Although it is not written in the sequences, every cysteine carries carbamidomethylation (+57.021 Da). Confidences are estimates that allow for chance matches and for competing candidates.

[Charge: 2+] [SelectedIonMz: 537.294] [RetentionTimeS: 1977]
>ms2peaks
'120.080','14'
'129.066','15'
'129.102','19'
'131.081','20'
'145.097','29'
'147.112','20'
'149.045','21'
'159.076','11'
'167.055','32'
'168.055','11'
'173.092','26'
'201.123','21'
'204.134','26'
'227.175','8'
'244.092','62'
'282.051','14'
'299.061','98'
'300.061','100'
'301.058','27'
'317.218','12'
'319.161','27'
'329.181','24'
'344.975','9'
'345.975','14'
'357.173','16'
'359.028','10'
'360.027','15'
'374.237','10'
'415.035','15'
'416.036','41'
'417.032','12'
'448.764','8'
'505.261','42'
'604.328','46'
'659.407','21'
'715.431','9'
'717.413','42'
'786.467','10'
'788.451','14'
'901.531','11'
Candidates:
1. AGDILVSVDGK (prob. 0.99)
Modified residues: none
Formula: C46H80N12O17
Explained intensity: 34%
Annotated peaks: b_3 = 244.092; y_6 = 604.328; y_7 = 717.413; y_5 = 505.261; y_3 = 319.161; y_2 = 204.134; a_4 = 329.181; y_1 = 147.112; y_1-H2O = 129.102; b_4 = 357.173; b_2 = 129.066

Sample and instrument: The peptides come from proteins digested with trypsin. MS instrument: Q Exactive | fragmentation: HCD.